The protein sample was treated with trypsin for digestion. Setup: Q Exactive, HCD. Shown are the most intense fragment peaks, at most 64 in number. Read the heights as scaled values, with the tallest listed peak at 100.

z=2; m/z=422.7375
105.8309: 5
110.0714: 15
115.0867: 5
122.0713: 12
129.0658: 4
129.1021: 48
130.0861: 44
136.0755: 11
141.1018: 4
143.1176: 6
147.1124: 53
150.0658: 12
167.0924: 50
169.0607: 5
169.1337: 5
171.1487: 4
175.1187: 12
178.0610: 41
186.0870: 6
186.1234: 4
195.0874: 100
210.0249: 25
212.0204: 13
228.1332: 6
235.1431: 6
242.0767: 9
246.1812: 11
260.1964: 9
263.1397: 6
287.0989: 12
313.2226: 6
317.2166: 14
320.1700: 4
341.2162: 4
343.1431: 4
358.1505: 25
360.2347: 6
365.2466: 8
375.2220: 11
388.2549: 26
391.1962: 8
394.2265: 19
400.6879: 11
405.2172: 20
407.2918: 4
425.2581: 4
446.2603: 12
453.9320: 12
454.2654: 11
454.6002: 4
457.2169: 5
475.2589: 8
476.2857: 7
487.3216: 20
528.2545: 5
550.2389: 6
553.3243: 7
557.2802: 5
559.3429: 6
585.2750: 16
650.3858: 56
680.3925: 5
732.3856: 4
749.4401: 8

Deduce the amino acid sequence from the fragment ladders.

The 2+ precursor at m/z 422.7375 corresponds to a neutral mass of 843.460 Da.

The y ladder begins at 19.018 (water plus a proton) and is read from the C-terminus:
y1 147.1124: +128.0946 = K
y2 260.1964: +113.0840 = L/I
y3 317.2166: +57.0202 = G
y4 388.2549: +71.0383 = A
y5 487.3216: +99.0667 = V
y6 650.3858: +163.0642 = Y
Difference between MH+ and the last y ion: 194.08 = a gap that may be G + H (this step gives no order)

We read the b series from the N-terminus, starting from a proton (1.007):
b2 195.0874: +194.0801 = a gap that may be G + H (this step gives no order)
b3 358.1505: +163.0631 = Y
b4 457.2169: +99.0664 = V
b5 528.2545: +71.0376 = A
b6 585.2750: +57.0205 = G
Taking water and the last b ion from MH+ leaves 241.18 = a gap that may be K + L/I (this step gives no order)

Sequence with mass gaps: <194.0801>YVAGLK. Mass does not tell L from I, so L stands for either.

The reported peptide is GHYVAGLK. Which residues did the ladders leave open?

GH weighs 194.080, for the gap of 194.0801.
Its calculated mass is 843.460 Da, and the precursor gives 843.460.

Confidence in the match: confident, 99%
Matched peaks:
- 147.1124: y1 +K
- 260.1964: y2 +L
- 317.2166: y3 +G
- 388.2549: y4 +A
- 487.3216: y5 +V
- 650.3858: y6 +Y
- 394.2265: y7 2+ +H
- 195.0874: b2 +GH
- 358.1505: b3 +Y
- 457.2169: b4 +V
- 528.2545: b5 +A
- 585.2750: b6 +G
- 129.1021: y1-H2O
- 130.0861: y1-NH3
- 167.0924: a2
- 557.2802: a6
- 129.0658: internal AG
- 228.1332: internal VAG
- 235.1431: internal YV-CO
- 263.1397: internal YV
- 341.2162: internal VAGL
- 391.1962: internal YVAG
- 110.0714: immonium H
- 136.0755: immonium Y